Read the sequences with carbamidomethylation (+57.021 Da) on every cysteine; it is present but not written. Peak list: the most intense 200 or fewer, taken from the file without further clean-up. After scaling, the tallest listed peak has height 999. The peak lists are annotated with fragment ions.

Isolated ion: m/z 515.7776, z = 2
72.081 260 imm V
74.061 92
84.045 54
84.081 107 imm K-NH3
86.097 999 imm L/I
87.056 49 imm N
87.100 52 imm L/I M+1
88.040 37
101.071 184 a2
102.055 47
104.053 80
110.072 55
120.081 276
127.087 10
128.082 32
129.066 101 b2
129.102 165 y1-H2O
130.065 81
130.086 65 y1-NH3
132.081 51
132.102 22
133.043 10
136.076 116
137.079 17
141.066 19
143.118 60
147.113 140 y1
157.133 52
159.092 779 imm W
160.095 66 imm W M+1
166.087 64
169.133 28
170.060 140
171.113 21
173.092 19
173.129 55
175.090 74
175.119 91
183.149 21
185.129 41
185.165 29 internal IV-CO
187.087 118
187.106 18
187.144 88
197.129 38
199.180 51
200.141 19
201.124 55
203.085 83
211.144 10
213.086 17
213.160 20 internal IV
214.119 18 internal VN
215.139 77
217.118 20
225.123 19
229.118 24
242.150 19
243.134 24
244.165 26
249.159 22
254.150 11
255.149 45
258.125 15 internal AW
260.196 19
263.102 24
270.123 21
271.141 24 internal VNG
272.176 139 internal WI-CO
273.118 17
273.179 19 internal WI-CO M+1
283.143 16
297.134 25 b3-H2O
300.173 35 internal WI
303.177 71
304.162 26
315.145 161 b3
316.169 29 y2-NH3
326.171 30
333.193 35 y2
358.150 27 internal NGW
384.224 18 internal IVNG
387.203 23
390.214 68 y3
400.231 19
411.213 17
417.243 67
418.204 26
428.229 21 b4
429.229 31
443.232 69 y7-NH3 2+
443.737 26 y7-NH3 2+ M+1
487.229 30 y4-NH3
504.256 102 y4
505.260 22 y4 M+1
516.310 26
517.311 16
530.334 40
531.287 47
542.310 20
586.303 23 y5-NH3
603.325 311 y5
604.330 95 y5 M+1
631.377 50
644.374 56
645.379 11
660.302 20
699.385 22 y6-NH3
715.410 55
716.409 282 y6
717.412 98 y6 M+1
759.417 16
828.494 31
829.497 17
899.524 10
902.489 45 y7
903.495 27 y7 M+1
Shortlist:
1. GAWIVNGWK [very high, 99%]
Mods: none; Theoretical neutral mass: 1029.5396 Da; Precursor error: +1.0 ppm; Taxon: Giardia intestinalis
Likely co-fragmented peptide: MALALLDGAR, charge 2, m/z 515.79; its peaks: y1 175.12, b2 203.09, y3 303.18, y4 418.20, y5 531.29, y6 644.37, y7 715.41, y8 828.49

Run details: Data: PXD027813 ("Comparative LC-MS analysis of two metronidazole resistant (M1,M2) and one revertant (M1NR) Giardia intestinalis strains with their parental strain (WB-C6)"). The sample analysed here came from Giardia lamblia ATCC 50803. Conditions of this sample: material: trophozoite cells; medium: TYI-S-33; strain: WB-C6; genotype: parental, metronidazole sensitive. Proteins were digested with trypsin. Instrument: Q Exactive Plus; fragmentation: HCD.